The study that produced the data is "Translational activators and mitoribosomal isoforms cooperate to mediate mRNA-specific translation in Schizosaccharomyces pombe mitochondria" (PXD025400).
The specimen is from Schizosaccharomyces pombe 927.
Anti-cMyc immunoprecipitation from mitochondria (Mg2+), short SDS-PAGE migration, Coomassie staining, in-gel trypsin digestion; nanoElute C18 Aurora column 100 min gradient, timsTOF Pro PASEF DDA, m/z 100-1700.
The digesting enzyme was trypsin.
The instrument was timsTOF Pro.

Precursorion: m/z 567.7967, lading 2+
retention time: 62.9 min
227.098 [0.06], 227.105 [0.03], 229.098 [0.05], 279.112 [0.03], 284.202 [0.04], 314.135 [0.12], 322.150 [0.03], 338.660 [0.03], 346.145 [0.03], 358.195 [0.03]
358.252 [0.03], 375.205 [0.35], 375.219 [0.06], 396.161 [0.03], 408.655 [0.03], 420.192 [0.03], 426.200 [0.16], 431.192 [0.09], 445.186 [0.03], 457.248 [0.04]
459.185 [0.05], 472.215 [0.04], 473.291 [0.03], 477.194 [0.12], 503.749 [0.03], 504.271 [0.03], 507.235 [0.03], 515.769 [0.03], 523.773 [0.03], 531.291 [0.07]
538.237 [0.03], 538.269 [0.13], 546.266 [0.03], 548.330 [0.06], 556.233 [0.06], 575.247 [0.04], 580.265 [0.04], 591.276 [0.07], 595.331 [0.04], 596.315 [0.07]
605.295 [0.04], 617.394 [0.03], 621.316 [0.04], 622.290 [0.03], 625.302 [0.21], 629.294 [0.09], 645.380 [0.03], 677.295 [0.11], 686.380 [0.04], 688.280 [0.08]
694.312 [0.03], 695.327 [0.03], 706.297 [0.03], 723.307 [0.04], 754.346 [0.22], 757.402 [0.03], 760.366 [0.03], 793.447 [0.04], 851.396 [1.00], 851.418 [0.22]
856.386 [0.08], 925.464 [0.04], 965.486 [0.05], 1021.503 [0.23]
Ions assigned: 851.396 y7 | 375.205 y3 | 1021.503 y9 | 754.346 y6 | 625.302 y5 | 426.200 y7^2 | 538.269 y4 | 314.135 PES internal | 477.194 PESY internal
Matches:
1) IGLPESYPMK: 99%
PTMs: none
Formula: C52H83N11O15S
Mass error: -0.2 ppm
Explained intensity: 50%
Source protein: Large ribosomal subunit protein mL44 (mrpl3, O43042)
Taxon: Schizosaccharomyces pombe
Neutral mass: 1133.579 Da